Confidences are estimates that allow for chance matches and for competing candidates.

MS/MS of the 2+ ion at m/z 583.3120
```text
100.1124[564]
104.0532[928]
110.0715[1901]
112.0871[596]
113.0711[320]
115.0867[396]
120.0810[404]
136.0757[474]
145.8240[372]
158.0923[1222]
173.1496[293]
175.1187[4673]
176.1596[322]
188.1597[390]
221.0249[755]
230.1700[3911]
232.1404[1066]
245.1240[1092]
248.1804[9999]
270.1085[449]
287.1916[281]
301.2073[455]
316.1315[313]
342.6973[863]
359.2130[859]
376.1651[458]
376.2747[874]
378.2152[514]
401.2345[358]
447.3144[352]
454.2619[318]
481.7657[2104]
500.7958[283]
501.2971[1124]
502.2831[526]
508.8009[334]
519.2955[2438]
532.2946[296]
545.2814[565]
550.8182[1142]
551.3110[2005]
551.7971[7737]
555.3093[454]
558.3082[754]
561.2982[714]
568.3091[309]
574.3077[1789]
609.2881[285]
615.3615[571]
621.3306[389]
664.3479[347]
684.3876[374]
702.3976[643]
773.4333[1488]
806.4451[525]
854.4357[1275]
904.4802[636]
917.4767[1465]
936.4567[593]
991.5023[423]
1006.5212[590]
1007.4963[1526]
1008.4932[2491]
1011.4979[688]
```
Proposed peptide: (tmt)-GNTLSAMSR
Conf.: high, 99%
Competing matches: none
Calculated monoisotopic mass: 1164.6124 Da | Matched intensity: 28% | Backbone bonds with an ion: 8 of 8 | Observed mass: 1164.609 Da | Order not shown by the fragments: none
Peaks accounted for: 175.1187 (y1), 230.1700 (intact tag), 574.3077 (precursor-H2O^2), 773.4333 (b6), 158.0923 (y1-NH3), 245.1240 (y2-NH3), 104.0532 (immonium M), 702.3976 (b5), 904.4802 (b7), 112.0871 (immonium R-NH3), 615.3615 (b4), 502.2831 (b3), 376.1651 (y3-NH3), 991.5023 (b8), 684.3876 (b5-H2O), 401.2345 (b2), 664.3479 (y6), 287.1916 (b1)

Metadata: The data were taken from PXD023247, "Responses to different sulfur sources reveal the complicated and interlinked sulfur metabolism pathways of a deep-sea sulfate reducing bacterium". Sampled organism(s): Oceanidesulfovibrio marinus. Experimental condition: run type: fraction series; strain: CS1; material: cells. Digestion enzyme: trypsin. Which instrument and fragmentation? Q Exactive Plus and HCD.